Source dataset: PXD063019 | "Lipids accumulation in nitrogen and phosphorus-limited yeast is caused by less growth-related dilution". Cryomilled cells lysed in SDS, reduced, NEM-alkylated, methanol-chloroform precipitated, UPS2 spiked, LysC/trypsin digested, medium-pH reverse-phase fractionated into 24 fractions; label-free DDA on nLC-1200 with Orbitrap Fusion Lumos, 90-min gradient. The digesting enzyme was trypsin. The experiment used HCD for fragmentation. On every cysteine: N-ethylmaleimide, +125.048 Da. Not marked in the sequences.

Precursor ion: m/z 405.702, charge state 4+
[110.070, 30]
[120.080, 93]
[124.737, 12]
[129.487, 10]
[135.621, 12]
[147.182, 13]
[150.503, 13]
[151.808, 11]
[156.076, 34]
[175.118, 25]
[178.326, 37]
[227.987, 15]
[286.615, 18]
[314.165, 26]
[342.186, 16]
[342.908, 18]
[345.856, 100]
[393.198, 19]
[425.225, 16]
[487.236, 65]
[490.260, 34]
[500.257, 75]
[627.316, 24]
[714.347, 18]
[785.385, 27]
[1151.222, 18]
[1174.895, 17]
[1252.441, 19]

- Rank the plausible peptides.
  RANTGFSTASHSIDR (firm, 99%)

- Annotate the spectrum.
  Imm-H at 110.070, Imm-F at 120.080, y1 at 175.118, y5 2+ at 314.165, b3 at 342.186, y7 2+ at 393.198, b4-H2O at 425.225, y9 2+ at 487.236, y4 at 490.260, b5 at 500.257, y5 at 627.316, y6 at 714.347, y7 at 785.385

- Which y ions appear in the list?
  y1, y4, y5, y6, y7 and y9.